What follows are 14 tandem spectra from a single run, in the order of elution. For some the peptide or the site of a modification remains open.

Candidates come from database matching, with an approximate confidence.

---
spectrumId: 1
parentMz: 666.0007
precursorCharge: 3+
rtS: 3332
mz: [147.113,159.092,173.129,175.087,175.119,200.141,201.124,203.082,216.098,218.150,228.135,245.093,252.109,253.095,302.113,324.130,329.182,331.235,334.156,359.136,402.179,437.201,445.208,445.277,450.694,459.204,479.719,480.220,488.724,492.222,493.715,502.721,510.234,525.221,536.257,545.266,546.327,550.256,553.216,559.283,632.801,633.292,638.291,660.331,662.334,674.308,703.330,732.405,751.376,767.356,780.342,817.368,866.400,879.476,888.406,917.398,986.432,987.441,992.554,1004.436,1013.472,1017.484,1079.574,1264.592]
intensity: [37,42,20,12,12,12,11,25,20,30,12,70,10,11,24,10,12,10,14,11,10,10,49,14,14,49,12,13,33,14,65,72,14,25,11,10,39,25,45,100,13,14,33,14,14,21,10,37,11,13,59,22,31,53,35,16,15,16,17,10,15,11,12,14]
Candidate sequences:
#1 FN(-17.03)GGGHINHSIFWTNLAK (confidence 70%)
#2 something unlisted (confidence 30%)
Interpreted peaks: y1 = 147.113 | W immonium = 159.092 | y2-H2O = 200.141 | y2-NH3 = 201.124 | internal TN = 216.098 | y2 = 218.150 | internal IN = 228.135 | b2 = 245.093 | internal NH = 252.109 | b3 = 302.113 | internal TNL = 329.182 | y3 = 331.235 | internal FW = 334.156 | b4 = 359.136 | internal WTN = 402.179 | y4 = 445.277 | b9-NH3(2+) = 450.694 | b9(2+) = 459.204 | b10-H2O(2+) = 493.715 | b10(2+) = 502.721 | a6 = 525.221 | y5 = 546.327 | b11-H2O(2+) = 550.256 | b6 = 553.216 | b12(2+) = 632.801 | parent-NH3(3+) = 660.331 | y6 = 732.405 | b14-H2O(2+) = 767.356 | b8 = 780.342 | y7 = 879.476 | b9 = 917.398 | b10-H2O = 986.432 | b10-H2O M+1 = 987.441 | y8 = 992.554 | b10 = 1004.436 | b12 = 1264.592

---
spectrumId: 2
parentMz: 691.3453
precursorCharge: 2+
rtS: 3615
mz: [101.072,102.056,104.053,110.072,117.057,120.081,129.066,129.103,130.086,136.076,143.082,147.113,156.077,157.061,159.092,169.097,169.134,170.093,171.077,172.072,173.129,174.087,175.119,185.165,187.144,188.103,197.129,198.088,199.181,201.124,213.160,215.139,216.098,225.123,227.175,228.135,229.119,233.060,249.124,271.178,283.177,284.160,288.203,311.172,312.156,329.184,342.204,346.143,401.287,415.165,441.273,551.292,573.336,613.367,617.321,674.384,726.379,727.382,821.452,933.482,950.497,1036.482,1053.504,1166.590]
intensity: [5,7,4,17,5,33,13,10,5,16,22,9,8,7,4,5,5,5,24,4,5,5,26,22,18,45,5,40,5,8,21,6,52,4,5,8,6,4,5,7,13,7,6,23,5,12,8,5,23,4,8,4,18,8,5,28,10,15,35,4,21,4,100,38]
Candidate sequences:
#1 NTICEFTGDILR (confidence 99%)
Interpreted peaks: E immonium = 102.056 | F immonium = 120.081 | y1 = 175.119 | internal TI-CO = 187.144 | a2 = 188.103 | internal TI-H2O = 197.129 | b2-H2O = 198.088 | internal IL-CO = 199.181 | internal DI-CO = 201.124 | internal TI = 215.139 | b2 = 216.098 | internal IL = 227.175 | internal DI = 229.119 | internal CE = 233.060 | internal FT = 249.124 | y2-NH3 = 271.178 | y2 = 288.203 | b3-H2O = 311.172 | b3-NH3 = 312.156 | b3 = 329.184 | internal DIL = 342.204 | internal ICE = 346.143 | y3 = 401.287 | b4-NH3 = 415.165 | y5 = 573.336 | y6 = 674.384 | y7 = 821.452 | y8 = 950.497 | y9-NH3 = 1036.482 | y9 = 1053.504 | y10 = 1166.590

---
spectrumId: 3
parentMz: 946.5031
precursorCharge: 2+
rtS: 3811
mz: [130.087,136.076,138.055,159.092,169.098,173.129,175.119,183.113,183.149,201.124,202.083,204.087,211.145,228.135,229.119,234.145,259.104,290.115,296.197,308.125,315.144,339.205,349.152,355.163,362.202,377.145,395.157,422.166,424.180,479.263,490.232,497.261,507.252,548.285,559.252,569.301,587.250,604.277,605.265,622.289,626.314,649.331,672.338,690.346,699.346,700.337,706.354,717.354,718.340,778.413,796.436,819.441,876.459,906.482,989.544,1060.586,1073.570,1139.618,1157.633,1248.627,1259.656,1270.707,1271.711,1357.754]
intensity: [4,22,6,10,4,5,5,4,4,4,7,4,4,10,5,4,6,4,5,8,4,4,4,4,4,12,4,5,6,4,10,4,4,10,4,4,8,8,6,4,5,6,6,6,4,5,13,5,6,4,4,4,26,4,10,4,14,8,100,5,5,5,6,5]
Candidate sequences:
#1 LNSGYSIPAIGLGTWQSK (confidence 99%)
Interpreted peaks: y1-NH3 = 130.087 | Y immonium = 136.076 | W immonium = 159.092 | internal PA = 169.098 | internal SI-CO = 173.129 | internal SI-H2O = 183.113 | internal IP-CO = 183.149 | internal SI = 201.124 | internal NS = 202.083 | internal IP = 211.145 | b2 = 228.135 | y2 = 234.145 | internal NSG = 259.104 | internal SGY-H2O = 290.115 | internal SGY = 308.125 | internal WQ = 315.144 | internal PAIG = 339.205 | b4-NH3 = 355.163 | y3 = 362.202 | internal SGYS = 395.157 | internal NSGY = 422.166 | y4 = 548.285 | b6-H2O = 604.277 | b6-NH3 = 605.265 | b6 = 622.289 | y5 = 649.331 | y6 = 706.354 | b7-H2O = 717.354 | b7-NH3 = 718.340 | y7 = 819.441 | y8 = 876.459 | y9 = 989.544 | y10 = 1060.586 | b11 = 1073.570 | y11-H2O = 1139.618 | y11 = 1157.633 | y12 = 1270.707 | y12 M+1 = 1271.711 | y13 = 1357.754

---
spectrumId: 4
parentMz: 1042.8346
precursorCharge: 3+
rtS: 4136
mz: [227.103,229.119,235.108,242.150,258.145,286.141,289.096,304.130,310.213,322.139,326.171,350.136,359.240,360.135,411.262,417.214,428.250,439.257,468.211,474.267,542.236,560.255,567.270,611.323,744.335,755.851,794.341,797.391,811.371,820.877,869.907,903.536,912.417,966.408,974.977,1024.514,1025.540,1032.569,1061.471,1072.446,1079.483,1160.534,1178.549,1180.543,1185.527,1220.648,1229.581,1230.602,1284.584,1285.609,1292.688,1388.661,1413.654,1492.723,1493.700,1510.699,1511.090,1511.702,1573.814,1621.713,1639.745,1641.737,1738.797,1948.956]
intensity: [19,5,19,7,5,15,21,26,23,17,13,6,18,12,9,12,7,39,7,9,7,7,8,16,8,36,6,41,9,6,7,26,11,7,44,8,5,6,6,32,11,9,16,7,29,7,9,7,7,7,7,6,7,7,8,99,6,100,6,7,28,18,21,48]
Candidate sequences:
#1 YASIC(+57.02)QAN(+0.98)GLVPIVEPEVLC(+57.02)DGEHDLAR (confidence 90%)
Interpreted peaks: internal EP = 227.103 | internal VE = 229.119 | b2 = 235.108 | internal N(+0.98)GL = 286.141 | internal C(+57.02)Q = 289.096 | b3-H2O = 304.130 | internal LVP = 310.213 | b3 = 322.139 | internal VEP = 326.171 | y3 = 359.240 | internal C(+57.02)QA = 360.135 | b4-H2O = 417.214 | internal PIVE = 439.257 | y4 = 474.267 | y5 = 611.323 | y13(2+) = 755.851 | b7 = 794.341 | y7 = 797.391 | y14-H2O(2+) = 811.371 | y15(2+) = 869.907 | y8 = 912.417 | b9 = 966.408 | y17(2+) = 974.977 | y18(2+) = 1024.514 | b10-H2O = 1061.471 | y9 = 1072.446 | b10 = 1079.483 | b11-H2O = 1160.534 | b11 = 1178.549 | y10 = 1185.527 | y11 = 1284.584 | y12 = 1413.654 | y13 = 1510.699 | y13 M+1 = 1511.702 | y14-H2O = 1621.713 | y14 = 1639.745 | y15 = 1738.797 | y17 = 1948.956

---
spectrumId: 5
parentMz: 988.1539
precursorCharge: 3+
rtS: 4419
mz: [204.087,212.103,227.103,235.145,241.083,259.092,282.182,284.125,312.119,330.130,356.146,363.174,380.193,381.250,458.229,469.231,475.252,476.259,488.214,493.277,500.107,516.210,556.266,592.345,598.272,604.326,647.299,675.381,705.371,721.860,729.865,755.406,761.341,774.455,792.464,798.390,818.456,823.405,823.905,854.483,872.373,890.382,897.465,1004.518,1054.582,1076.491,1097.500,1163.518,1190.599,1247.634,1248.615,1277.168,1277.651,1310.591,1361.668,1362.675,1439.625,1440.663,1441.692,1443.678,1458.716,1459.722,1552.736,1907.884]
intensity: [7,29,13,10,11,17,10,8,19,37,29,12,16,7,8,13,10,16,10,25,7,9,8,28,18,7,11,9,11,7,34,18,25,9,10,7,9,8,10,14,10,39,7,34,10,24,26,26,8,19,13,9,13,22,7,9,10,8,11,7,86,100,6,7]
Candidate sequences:
#1 YVPNPALVSLPEELEFSSVENGDQEAK via the M+1 peak (confidence 90%)
Interpreted peaks: a2 = 235.145 | internal PAL = 282.182 | internal PEE = 356.146 | internal PNPA = 380.193 | internal PALV = 381.250 | y4-NH3 = 458.229 | internal LPEE = 469.231 | y4 = 475.252 | internal PNPAL = 493.277 | internal PNPALV = 592.345 | internal PEELE = 598.272 | y6 = 647.299 | b7 = 755.406 | y7 = 761.341 | b8 = 854.483 | y8-H2O = 872.373 | y8 = 890.382 | b10 = 1054.582 | y10 = 1076.491 | y11 = 1163.518 | y12 = 1310.591 | y13 = 1439.625 | y14 = 1552.736 | y17 = 1907.884

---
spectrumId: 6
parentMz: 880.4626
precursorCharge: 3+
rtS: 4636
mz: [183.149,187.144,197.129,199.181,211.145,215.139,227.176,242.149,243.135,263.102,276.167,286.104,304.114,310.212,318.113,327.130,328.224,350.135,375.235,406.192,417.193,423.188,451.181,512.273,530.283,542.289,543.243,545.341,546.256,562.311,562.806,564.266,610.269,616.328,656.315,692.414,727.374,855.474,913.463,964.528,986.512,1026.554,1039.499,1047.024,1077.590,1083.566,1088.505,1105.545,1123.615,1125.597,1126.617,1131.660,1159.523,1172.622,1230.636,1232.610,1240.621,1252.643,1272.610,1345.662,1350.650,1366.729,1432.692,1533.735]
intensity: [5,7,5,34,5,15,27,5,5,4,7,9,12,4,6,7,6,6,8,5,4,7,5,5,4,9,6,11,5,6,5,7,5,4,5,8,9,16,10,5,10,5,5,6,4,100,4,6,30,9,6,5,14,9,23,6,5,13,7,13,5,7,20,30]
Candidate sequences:
#1 LPDNLSFEDGALIEPLSVAIHAC(+57.02)R via the M+2 peak (confidence 90%)
Interpreted peaks: a2 = 183.149 | b2 = 211.145 | y3 = 406.192 | b4-NH3 = 423.188 | y4 = 543.243 | y10(2+) = 562.311 | y6 = 727.374 | y8 = 913.463 | y9 = 1026.554 | b10 = 1088.505 | y10 = 1123.615 | b11 = 1159.523 | y11 = 1252.643 | b12 = 1272.610

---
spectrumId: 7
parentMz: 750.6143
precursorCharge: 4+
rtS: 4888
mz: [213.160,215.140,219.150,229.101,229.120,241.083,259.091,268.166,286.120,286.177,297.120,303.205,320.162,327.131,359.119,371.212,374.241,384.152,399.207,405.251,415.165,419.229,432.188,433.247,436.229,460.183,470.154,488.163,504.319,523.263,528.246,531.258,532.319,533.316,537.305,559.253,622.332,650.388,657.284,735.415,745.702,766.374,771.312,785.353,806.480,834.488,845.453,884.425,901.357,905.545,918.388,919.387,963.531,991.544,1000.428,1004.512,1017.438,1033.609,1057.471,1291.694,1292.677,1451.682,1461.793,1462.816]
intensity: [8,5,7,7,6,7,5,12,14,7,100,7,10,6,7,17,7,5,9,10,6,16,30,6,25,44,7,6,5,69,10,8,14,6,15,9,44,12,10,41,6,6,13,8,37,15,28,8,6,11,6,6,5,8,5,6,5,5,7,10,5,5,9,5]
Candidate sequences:
#1 ITAFVPNDGC(+57.02)LNFVEENDEVLVSGFGR via the M+1 peak (confidence 80%)
#2 something unlisted (confidence 20%)
Interpreted peaks: b2 = 215.140 | b3-H2O = 268.166 | b3 = 286.177 | internal TAF = 320.162 | internal PND = 327.131 | internal END = 359.119 | internal PNDG = 384.152 | a4 = 405.251 | internal TAFV = 419.229 | b4 = 433.247 | y4 = 436.229 | internal EEND = 488.163 | a5 = 504.319 | y5 = 523.263 | b5 = 532.319 | y6 = 622.332 | y7 = 735.415 | y14-H2O(2+) = 766.374 | y8 = 834.488 | y9 = 963.531 | b10-H2O = 1057.471

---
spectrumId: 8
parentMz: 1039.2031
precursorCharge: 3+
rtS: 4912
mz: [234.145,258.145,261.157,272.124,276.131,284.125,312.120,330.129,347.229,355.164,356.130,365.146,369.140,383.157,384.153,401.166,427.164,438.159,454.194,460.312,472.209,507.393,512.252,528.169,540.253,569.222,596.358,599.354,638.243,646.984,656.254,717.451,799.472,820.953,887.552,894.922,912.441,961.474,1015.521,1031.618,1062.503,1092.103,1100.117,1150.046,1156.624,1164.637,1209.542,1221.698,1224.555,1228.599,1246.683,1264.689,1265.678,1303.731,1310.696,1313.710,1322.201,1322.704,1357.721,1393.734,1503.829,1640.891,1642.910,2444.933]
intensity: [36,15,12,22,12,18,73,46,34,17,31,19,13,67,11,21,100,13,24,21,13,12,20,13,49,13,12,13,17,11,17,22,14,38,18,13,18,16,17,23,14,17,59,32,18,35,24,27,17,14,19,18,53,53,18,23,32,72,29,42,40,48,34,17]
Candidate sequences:
#1 EAEAADSLEGFQLIHSLGGGTGSGLGSLLISK via the M+1 peak (confidence 99%)
Interpreted peaks: y2 = 234.145 | internal SLG = 258.145 | internal AEA = 272.124 | b3-H2O = 312.120 | b3 = 330.129 | y3 = 347.229 | b4-H2O = 383.157 | b4 = 401.166 | b5-H2O = 454.194 | y4 = 460.312 | b5 = 472.209 | b6-H2O = 569.222 | b7-H2O = 656.254 | y7 = 717.451 | y18(2+) = 820.953 | y9 = 887.552 | y11 = 1031.618 | b22-NH3(2+) = 1062.503 | y23(2+) = 1100.117 | y24(2+) = 1164.637 | y14 = 1246.683 | y26(2+) = 1264.689 | y15 = 1303.731 | y27(2+) = 1322.201 | y27(2+) M+1 = 1322.704 | y28(2+) = 1357.721 | y17 = 1503.829 | y18 = 1640.891

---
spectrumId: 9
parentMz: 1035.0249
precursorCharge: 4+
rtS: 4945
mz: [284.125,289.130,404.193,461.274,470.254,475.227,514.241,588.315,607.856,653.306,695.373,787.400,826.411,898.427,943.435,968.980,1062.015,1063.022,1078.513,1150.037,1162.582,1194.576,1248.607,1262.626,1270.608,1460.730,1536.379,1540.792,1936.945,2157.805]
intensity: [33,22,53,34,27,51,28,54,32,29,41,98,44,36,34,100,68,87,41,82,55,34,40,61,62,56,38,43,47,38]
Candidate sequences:
#1 FQQAIAQPGEMVGALAAQSLGEPATQMTLNTFHYAGVSAK via the M+3 peak (confidence 90%)
Interpreted peaks: internal PGE = 284.125 | b3 = 404.193 | y5 = 461.274 | y13(3+) = 470.254 | b4 = 475.227 | b5 = 588.315 | y7 = 695.373 | b7 = 787.400 | y18(2+) = 968.980 | y20(2+) = 1062.015 | y11 = 1194.576 | y18 = 1936.945

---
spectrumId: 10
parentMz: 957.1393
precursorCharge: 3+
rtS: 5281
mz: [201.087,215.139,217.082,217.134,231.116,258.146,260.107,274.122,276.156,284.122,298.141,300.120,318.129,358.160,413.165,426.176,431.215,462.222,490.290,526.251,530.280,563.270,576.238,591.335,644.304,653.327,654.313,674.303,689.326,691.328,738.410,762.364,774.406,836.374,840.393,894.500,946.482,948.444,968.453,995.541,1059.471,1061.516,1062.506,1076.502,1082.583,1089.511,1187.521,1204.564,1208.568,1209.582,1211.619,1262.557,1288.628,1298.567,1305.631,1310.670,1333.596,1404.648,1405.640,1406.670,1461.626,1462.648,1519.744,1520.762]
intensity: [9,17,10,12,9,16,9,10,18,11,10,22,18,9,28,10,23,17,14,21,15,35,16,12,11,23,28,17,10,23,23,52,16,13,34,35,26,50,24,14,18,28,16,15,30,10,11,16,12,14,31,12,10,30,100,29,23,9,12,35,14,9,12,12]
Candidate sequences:
#1 VMTDEIFGPVVC(+57.02)ITPFDTAEEVIER via the M+2 peak (confidence 99%)
Interpreted peaks: b2 = 231.116 | internal DEI = 358.160 | b5 = 576.238 | y11-H2O(2+) = 644.304 | y11(2+) = 653.327 | b6 = 689.326 | y6 = 774.406 | b7 = 836.374 | y14(2+) = 840.393 | y8 = 946.482 | y9 = 1061.516 | b10 = 1089.511 | y10 = 1208.568 | y11-NH3 = 1288.628 | y11 = 1305.631 | y12 = 1406.670 | y13 = 1519.744

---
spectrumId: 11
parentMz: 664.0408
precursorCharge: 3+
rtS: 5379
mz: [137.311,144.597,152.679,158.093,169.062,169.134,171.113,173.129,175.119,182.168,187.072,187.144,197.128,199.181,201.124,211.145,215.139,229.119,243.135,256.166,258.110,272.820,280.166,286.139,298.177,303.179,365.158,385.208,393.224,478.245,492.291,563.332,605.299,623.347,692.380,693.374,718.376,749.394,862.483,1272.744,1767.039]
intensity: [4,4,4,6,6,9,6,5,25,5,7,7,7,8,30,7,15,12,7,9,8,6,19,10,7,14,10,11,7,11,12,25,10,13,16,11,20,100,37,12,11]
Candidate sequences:
#1 AALEYGLPVTLIGEAVFAR (confidence 99%)
Interpreted peaks: y1-NH3 = 158.093 | internal GE-H2O = 169.062 | internal PV-CO = 169.134 | internal GL = 171.113 | internal VT-CO = 173.129 | y1 = 175.119 | internal GE = 187.072 | internal TL-CO = 187.144 | internal PV = 197.128 | internal VT = 201.124 | internal LP = 211.145 | internal TL = 215.139 | internal LE = 243.135 | b3 = 256.166 | internal GEA = 258.110 | internal PVT-H2O = 280.166 | internal PVT = 298.177 | b4 = 385.208 | y3 = 393.224 | y4 = 492.291 | y5 = 563.332 | b6 = 605.299 | y6 = 692.380 | b7 = 718.376 | y7 = 749.394 | y8 = 862.483 | y12 = 1272.744

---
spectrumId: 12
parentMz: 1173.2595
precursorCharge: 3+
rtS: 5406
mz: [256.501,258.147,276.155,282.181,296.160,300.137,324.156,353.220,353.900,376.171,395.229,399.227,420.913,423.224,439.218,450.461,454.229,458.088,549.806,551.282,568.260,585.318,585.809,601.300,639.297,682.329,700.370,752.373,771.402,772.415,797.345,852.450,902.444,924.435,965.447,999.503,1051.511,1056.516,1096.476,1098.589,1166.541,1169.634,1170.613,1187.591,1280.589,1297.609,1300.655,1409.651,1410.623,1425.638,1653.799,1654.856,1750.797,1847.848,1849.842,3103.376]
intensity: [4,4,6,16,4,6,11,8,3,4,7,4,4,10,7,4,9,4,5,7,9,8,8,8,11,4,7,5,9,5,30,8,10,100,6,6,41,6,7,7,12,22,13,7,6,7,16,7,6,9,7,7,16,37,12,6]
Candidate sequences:
#1 LLGDPNLEFVAMP(+15.99)ALAPPEVQMDPAMIAEYEK via the M+2 peak (confidence 80%)
#2 LLGDPNLEFVAM(+15.99)PALAPPEVQMDPAMIAEYEK via the M+2 peak (confidence 10%)
The fragments leave the site open.
Interpreted peaks (best match): y2-H2O = 258.147 | y2 = 276.155 | internal LAP = 282.181 | internal PAM = 300.137 | internal PPE = 324.156 | internal ALAP = 353.220 | b4 = 399.227 | internal PPEV = 423.224 | y3 = 439.218 | internal PNLE = 454.229 | internal PPEVQ = 551.282 | y4 = 568.260 | internal PNLEF = 601.300 | y5 = 639.297 | internal PNLEFV = 700.370 | y6 = 752.373 | b8 = 852.450 | y16(2+) = 924.435 | b9 = 999.503 | y9 = 1051.511 | b10 = 1098.589 | y10 = 1166.541 | b11 = 1169.634 | b12 = 1300.655 | y12 = 1425.638 | y15 = 1750.797 | y16 = 1847.848

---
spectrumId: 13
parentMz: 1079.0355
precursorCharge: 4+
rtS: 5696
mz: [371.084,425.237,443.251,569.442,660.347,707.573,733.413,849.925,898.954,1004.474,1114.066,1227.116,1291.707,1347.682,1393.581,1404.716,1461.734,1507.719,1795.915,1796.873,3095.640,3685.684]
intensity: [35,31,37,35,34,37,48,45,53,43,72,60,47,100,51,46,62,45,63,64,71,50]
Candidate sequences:
#1 DLLTADDGANYDQIIEINLDTLTPHVN(+0.98)GPFTPDLASSIDK (confidence 25%)
#2 DLLTADDGANYDQIIEIN(+0.98)LDTLTPHVNGPFTPDLASSIDK (confidence 5%)
#3 something unlisted (confidence 70%)
The fragments leave the site open.
Interpreted peaks (best match): b4-H2O = 425.237 | b4 = 443.251 | y7 = 733.413 | y16(2+) = 849.925 | y23(2+) = 1227.116 | y13 = 1347.682 | y26(2+) = 1404.716 | y17 = 1795.915

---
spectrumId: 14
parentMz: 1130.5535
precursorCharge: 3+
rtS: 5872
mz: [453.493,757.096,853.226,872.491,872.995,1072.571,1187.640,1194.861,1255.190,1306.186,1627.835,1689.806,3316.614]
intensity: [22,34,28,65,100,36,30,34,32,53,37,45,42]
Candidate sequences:
#1 AFDDDDVTHVEGEVDPVRDLEIISNELFAK via the M+2 peak (confidence 60%)
#2 something unlisted (confidence 40%)
Interpreted peaks: y15(2+) = 872.491 | y15(2+) M+1 = 872.995 | y19(2+) = 1072.571 | y29 = 3316.614

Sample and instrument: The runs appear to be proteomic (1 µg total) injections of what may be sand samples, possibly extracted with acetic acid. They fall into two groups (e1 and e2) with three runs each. Enzymatic digestion was performed using trypsin. Fragmentation method: HCD.